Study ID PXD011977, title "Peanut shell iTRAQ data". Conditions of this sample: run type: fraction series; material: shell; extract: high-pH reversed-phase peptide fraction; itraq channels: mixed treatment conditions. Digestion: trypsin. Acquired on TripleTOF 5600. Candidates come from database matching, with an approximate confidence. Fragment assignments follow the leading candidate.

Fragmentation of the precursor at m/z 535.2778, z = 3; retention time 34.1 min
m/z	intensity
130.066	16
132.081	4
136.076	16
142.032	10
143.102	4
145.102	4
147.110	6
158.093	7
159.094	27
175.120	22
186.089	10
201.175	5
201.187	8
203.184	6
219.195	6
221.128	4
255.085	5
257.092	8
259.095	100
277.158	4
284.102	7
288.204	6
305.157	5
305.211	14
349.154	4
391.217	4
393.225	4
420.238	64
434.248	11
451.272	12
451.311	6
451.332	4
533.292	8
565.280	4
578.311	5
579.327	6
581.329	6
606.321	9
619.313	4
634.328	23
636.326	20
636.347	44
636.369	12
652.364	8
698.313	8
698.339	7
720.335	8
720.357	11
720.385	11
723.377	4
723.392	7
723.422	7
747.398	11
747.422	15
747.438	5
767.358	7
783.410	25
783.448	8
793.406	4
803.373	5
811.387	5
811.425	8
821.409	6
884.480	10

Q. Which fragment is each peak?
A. y1 +R = 175.120 | y2 +L = 288.204 | y3 +Y = 451.272 | y4 +Q = 579.327 | y5 +G = 636.347 | y6 +F = 783.410 | y7 +T = 884.480 | b1 +(itraq8)-D = 420.238 | b2 +W = 606.321 | b3 +N = 720.357 | b4 +T = 821.409 | y1-NH3 = 158.093 | y3-NH3 = 434.248 | y5-NH3 = 619.313 | int. GQY = 349.154 | immonium Y = 136.076 | immonium W = 159.094 | whole tag = 305.211

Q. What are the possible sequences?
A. (itraq8)-DWNTFGQYLR, probability 0.99

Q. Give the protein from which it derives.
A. ALOG domain-containing protein (Ahy_A09g043403, A0A445BI74), residues 65 to 74; it is shared, with other genes numbering 5.

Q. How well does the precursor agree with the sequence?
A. A theoretical m/z of 535.2772 puts the error at +1.1 ppm.